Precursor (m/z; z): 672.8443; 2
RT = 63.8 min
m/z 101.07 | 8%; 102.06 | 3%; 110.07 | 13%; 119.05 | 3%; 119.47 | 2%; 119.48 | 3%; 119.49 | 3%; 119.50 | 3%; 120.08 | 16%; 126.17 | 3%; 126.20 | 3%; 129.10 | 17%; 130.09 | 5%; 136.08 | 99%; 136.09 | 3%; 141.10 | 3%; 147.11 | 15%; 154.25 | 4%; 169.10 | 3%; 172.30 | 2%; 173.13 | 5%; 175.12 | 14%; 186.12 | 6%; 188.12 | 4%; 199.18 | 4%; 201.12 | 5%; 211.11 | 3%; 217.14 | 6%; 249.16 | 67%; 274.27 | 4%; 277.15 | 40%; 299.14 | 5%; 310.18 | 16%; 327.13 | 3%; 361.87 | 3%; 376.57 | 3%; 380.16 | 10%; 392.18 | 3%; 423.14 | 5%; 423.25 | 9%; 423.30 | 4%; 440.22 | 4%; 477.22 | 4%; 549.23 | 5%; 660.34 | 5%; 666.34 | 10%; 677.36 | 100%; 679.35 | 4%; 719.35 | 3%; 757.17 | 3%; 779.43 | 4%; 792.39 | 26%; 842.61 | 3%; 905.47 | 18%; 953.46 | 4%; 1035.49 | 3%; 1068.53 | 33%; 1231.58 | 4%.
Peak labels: 102.06 immonium E | 136.08 immonium Y | 175.12 y1 | 249.16 a2 | 277.15 b2 | 299.14 internal YY-CO | 327.13 internal YY | 392.18 internal YLD | 440.22 b3 | 677.36 y5 | 792.39 y6 | 905.47 y7 | 1068.53 y8 | 1231.58 y9
Putative peptide: LYYLDPLYER
Posterior probability: 99%
Competing matches: -
Formula: C65H93N13O18; Error: -1.6 ppm; Backbone bonds with an ion: 6 of 9; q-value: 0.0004; Source protein: Megalin, isoform A (mgl, A8JTM7); Taxon: Drosophila melanogaster; Precursor neutral mass: 1343.674 Da

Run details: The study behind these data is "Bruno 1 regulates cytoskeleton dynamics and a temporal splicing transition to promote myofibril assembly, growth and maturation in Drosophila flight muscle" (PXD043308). The sample was sourced from Drosophila melanogaster. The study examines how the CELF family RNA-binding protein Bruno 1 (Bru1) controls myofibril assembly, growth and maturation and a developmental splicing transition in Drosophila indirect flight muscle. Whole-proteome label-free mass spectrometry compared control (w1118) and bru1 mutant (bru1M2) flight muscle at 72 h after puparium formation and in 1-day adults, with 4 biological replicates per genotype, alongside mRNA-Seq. Experimental condition: material: flight muscle. Enzyme used for proteolysis: trypsin. The instrument in this experiment was Q Exactive HF; ions were fragmented by HCD.